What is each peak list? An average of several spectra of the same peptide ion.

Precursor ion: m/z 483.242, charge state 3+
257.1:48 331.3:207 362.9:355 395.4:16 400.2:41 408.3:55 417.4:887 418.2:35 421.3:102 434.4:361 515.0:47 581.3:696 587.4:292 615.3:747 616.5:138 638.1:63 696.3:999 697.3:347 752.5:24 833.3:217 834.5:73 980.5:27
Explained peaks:
ion	m/z
y_5	696.3
y_6^2	417.4
b_3	615.3
y_4	581.3
b_5^2	434.4
y_5+i	697.3
a_3	587.4
y_6	833.3
b_1	331.3
b_3+i	616.5
y_3	421.3
y_6+i	834.5
y_6-H2O^2	408.3
y_2-NH3	257.1
y_7	980.5
b_4	752.5
Candidate peptides:
#1 [TMT6plex]-THFHDC[Carbamidomethyl]FVR (confident, 99%)
Mods: a TMT 6/10/11-plex tag on the N-terminus and carbamidomethylation on C6
Formula: C62[13C]4H95N18[15N]O16S
Calculated monoisotopic mass: 1446.7029 Da
Explained intensity: 90%
Bonds covered: 6 of 8
Order taken from the database: F7-R9

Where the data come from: Taxon: Zea mays. MS2 fragmentation method: CID. Fragment m/z values are accurate only to about 0.5.